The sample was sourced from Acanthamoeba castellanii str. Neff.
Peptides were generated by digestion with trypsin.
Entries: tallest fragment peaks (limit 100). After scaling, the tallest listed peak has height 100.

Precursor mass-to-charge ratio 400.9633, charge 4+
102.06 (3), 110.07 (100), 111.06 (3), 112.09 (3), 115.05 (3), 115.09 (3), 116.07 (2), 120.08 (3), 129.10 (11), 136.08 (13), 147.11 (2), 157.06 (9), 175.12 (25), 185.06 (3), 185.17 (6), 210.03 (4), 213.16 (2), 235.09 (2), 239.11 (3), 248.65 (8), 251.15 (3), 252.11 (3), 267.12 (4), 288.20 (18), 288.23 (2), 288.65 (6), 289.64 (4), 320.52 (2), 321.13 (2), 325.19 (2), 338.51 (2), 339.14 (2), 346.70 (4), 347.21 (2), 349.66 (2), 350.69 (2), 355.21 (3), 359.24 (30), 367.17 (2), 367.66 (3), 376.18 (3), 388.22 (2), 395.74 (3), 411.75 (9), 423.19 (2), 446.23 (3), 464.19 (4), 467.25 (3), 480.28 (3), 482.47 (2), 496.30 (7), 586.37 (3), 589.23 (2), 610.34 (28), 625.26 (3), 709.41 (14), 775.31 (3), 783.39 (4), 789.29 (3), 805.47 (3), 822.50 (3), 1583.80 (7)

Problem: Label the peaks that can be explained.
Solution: 175.12 = y1 +R, 288.20 = y2 +L, 359.24 = y3 +A, 496.30 = y4 +H, 248.65 = y4++, 610.34 = y5 +N, 709.41 = y6 +V, 355.21 = y6++, 822.50 = y7 +L, 411.75 = y7++, 480.28 = y8++ +H, 320.52 = y8+++, 467.25 = y12+++, 350.69 = y12++++, 339.14 = b3 +SNH, 346.70 = y6-NH3++, 805.47 = y7-NH3, 185.06 = b2-NH3, 321.13 = b3-H2O, 625.26 = b6-NH3, 185.17 = int. LV-CO, 213.16 = int. LV, 239.11 = int. HT, 251.15 = int. HL, 252.11 = int. NH, 110.07 = immonium H, 112.09 = immonium R-NH3

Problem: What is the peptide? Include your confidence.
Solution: SNHTTTHLVNHALR, confident